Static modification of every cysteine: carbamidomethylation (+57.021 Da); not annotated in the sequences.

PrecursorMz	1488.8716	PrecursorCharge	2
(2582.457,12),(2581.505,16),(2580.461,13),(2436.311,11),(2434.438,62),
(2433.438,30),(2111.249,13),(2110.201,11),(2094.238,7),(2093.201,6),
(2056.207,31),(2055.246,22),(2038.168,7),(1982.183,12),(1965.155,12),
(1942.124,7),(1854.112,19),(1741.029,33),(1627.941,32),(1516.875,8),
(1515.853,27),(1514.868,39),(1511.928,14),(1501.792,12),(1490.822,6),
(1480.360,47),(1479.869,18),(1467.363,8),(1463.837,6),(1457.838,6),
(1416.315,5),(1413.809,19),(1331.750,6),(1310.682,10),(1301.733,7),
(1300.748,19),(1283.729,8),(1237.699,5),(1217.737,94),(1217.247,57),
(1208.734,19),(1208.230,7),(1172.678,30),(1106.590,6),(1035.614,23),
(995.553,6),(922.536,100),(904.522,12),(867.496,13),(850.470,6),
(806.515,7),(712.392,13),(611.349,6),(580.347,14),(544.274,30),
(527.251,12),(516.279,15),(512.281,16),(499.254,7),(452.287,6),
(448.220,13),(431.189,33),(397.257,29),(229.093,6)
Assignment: TTNNIPLLQQILLTLQHLPLTVDHLK
Certainty: 99%
Mods: none; Elemental formula: C136H230N36O38; Theoretical neutral mass: 2975.7172 Da; Precursor mass error: +3.9 ppm; Cleavages seen: 17 of 25; Organism: Homo sapiens
Matched peaks:
397.257	y_3 +HLK
512.281	y_4 +D
611.349	y_5 +V
712.392	y_6 +T
922.536	y_8 +PL
1035.614	y_9 +L
1172.678	y_10 +H
1300.748	y_11 +Q
1413.809	y_12 +L
1514.868	y_13 +T
1627.941	y_14 +L
1741.029	y_15 +L
1854.112	y_16 +I
1982.183	y_17 +Q
2110.201	y_18 +Q
2433.438	y_21 +PLL
1217.247	y_21^2
431.189	b_4
544.274	b_5 +I
867.496	b_8 +PLL
995.553	b_9 +Q
1942.124	b_17
2580.461	b_23
904.522	y_8-H2O
1283.729	y_11-NH3
1965.155	y_17-NH3
2093.201	y_18-NH3
1208.230	y_21-H2O^2
1208.734	y_21-NH3^2
527.251	b_5-NH3
850.470	b_8-NH3
1106.590	b_10-NH3
1331.750	b_12-H2O
2038.168	b_18-NH3
516.279	a_5
1479.869	precursor-H2O^2
1480.360	precursor-NH3^2
229.093	internal NN
452.287	internal PLLQ
580.347	internal PLLQQ
2434.438	y_21+i

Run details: Organism of origin: Homo sapiens. Sample details: strain: U2OS; treatment: hydroxyurea; time: 24 h; extract: His10-SUMO-2 conjugate purification (denaturing). Digestion: trypsin. Fragmentation | HCD.